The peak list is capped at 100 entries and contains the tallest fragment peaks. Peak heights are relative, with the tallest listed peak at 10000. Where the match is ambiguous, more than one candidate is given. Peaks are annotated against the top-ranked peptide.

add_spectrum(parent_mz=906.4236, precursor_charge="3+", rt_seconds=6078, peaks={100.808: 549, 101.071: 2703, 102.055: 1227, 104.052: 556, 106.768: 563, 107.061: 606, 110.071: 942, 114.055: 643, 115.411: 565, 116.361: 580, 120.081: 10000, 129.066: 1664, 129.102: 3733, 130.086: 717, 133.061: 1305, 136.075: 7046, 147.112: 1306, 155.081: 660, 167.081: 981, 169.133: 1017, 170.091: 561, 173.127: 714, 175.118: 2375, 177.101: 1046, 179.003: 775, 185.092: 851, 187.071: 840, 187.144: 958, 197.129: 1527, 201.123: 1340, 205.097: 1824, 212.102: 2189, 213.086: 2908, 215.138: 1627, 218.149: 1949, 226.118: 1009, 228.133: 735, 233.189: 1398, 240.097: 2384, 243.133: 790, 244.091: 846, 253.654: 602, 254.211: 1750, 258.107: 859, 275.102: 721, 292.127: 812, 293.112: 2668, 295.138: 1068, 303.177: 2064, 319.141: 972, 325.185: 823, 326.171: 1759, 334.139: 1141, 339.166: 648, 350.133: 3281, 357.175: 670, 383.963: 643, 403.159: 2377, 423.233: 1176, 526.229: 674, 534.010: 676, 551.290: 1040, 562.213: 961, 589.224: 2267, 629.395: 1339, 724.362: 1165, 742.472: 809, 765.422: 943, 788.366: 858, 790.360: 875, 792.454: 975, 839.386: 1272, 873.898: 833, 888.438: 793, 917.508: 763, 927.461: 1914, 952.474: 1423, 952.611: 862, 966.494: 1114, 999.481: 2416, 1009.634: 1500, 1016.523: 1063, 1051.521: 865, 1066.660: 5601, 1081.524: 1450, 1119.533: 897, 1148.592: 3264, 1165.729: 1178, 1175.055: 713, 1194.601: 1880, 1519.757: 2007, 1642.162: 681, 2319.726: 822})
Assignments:
m/z 175.118: y1
m/z 423.233: y3
m/z 551.290: y4
m/z 765.422: y6
m/z 966.494: y8
m/z 1081.524: y9
m/z 1194.601: y10
m/z 1519.757: y13
m/z 240.097: b2
m/z 403.159: b3
m/z 589.224: b5
m/z 212.102: a2
m/z 326.171: int. IPD
m/z 334.139: int. GFE
m/z 350.133: int. YEG
m/z 101.071: imm Q
m/z 102.055: imm E
m/z 120.081: imm F
m/z 136.075: imm Y
Likeliest peptide: [Gln->pyro-Glu]-QQYEGYGFEIPDILDSNTLQTFR (prob. 99%)
Modifications: cyclisation to pyroglutamate on the N-terminus | Calculated mass: 2716.2657 Da | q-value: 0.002 | Residues whose order the peaks leave open: Q1-Q2, E4-G5, Y6-I10, P11-I13, S16-N17, T18-L19, T21-F22

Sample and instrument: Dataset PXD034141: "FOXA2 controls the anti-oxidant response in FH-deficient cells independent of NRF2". Sample species: Mus musculus. Sample conditions: strain: Fh1fl/fl cell line; material: cells; genotype: wild type (Fh1 floxed); time: 48 hours culture; extract: RIME immunoprecipitation, on-bead tryptic digest. Protease for the digest: trypsin. Recorded with HCD fragmentation (instrument: Q Exactive HF).